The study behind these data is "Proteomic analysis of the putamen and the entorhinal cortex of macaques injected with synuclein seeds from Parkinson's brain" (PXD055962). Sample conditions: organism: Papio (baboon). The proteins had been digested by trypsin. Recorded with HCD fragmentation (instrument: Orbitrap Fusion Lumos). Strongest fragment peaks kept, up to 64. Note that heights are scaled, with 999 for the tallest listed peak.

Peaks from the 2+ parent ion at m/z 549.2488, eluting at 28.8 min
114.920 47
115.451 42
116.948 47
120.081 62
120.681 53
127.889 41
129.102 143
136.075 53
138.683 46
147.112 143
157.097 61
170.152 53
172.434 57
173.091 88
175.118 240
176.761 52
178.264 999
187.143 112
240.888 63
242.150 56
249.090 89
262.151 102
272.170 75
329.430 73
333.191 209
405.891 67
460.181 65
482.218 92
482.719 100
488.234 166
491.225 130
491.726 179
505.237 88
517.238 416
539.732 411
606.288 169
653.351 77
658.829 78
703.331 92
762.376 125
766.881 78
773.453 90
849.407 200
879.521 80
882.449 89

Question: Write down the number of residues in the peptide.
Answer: Its length is 10 residues.

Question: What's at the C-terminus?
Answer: Lysine (K).

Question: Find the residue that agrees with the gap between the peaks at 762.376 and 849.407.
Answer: The residue matching the gap of 87.031 is serine (S), residue mass 87.032.

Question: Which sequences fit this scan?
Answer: M[Oxidation]TSGVTGDWK (99%)

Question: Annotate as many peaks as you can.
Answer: y1 147.11; y2 333.19; y4 505.24; y5 606.29; y7 762.38; y8 849.41; b2 249.09; y1-H2O 129.10

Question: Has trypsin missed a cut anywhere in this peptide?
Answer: No site was missed.